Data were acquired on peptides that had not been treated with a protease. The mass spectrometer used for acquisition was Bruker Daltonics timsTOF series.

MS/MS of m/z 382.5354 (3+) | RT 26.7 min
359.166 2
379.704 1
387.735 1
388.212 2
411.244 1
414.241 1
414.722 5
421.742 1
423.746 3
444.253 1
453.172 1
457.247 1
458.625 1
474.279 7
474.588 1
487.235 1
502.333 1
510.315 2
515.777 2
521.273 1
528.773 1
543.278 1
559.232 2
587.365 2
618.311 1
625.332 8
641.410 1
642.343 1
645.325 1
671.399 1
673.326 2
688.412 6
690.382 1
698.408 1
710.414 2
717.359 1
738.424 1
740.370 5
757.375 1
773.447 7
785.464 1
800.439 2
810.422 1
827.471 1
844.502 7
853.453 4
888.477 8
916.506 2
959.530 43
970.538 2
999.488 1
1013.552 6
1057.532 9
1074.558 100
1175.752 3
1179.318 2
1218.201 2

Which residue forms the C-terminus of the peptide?
Tryptophan (W)

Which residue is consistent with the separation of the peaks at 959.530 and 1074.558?
The match is aspartate (D): gap 115.028, residue mass 115.027.

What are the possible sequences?
- ADDRTIRIW (confident, 99%)

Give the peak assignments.
  474.279 y3
  587.365 y4
  688.412 y5
  844.502 y6
  959.530 y7
  1074.558 y8
  559.232 b5
  414.722 b7^2
  457.247 y3-NH3
  671.399 y5-NH3
  827.471 y6-NH3
  414.241 y6-NH3^2
  1057.532 y8-NH3
  528.773 y8-H2O^2
  810.422 b7-H2O

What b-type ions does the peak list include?
b5 and b7.

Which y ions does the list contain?
y3, y4, y5, y6, y7 and y8.